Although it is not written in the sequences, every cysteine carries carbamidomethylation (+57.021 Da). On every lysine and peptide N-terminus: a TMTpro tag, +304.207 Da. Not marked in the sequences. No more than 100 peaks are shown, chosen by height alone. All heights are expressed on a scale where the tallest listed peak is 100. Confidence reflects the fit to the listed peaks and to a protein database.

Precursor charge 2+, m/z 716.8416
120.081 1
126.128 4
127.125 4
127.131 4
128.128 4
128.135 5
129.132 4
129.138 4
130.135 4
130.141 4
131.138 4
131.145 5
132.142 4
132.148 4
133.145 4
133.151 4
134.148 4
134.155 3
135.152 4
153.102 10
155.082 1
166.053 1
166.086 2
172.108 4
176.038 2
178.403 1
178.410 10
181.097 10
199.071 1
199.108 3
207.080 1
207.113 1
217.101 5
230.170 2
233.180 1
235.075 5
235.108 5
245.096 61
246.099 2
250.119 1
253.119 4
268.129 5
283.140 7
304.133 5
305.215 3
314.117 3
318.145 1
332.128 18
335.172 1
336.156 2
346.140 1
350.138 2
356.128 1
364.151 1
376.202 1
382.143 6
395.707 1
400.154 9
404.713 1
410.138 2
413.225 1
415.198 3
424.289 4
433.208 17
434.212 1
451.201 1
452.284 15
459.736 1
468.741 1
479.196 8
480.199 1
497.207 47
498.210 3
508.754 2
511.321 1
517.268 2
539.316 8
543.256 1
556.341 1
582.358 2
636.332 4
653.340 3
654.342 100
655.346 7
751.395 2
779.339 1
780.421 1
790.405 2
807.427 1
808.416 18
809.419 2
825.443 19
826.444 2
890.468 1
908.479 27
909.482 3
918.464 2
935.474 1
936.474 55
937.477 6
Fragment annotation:
166.086 y1+ +F
253.119 y2+ +S
400.154 y3+ +M[+15.9949]
497.207 y4+ +P
779.339 y7+ +PGQ
452.284 b1+ +F
539.316 b2+ +S
654.342 b3+ +D
751.395 b4+ +P
808.416 b5+ +G
936.474 b6+ +Q
235.108 y2-H2O+
336.156 y3-CH4SO+
382.143 y3-H2O+
433.208 y4-CH4SO+
479.196 y4-H2O+
636.332 b3-H2O+
790.405 b5-H2O+
918.464 b6-H2O+
424.289 a1+
511.321 a2+
780.421 a5+
908.479 a6+
155.082 internal-PG
207.080 internal-M[+15.9949]S-CO
217.101 internal-PM[+15.9949]-CO
235.075 internal-M[+15.9949]S
245.096 internal-PM[+15.9949]
283.140 internal-PGQ
314.117 internal-PM[+15.9949]S-H2O
332.128 internal-PM[+15.9949]S
120.081 F immonium
305.215 whole tag
126.128 tag reporter
127.125 tag reporter
127.131 tag reporter
128.128 tag reporter
128.135 tag reporter
129.132 tag reporter
129.138 tag reporter
130.135 tag reporter
130.141 tag reporter
131.138 tag reporter
131.145 tag reporter
132.142 tag reporter
132.148 tag reporter
133.145 tag reporter
133.151 tag reporter
134.148 tag reporter
134.155 tag reporter
135.152 tag reporter
246.099 internal-PM[+15.9949] isotope
434.212 y4-CH4SO+ isotope
480.199 y4-H2O+ isotope
498.210 y4+ isotope
655.346 b3+ isotope
809.419 b5+ isotope
909.482 a6+ isotope
937.477 b6+ isotope
Interpretation: FSDPGQPM[+15.9949]SF
Confidence in the match: 99%
Molecular formula: C58[13C]7H94N12[15N]2O20S
Calculated mass: 1431.6665 Da
Mass error: +1.5 ppm
Intensity explained: 83%
Cleavages seen: 9 of 9
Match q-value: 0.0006
Protein's organism: Homo sapiens
Measured neutral mass: 1431.669 Da
Stretches of unproven order: none

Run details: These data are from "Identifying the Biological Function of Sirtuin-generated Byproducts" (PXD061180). The sample was sourced from Homo sapiens. Proteolytic enzyme: trypsin. Measured on Orbitrap Fusion Lumos (HCD).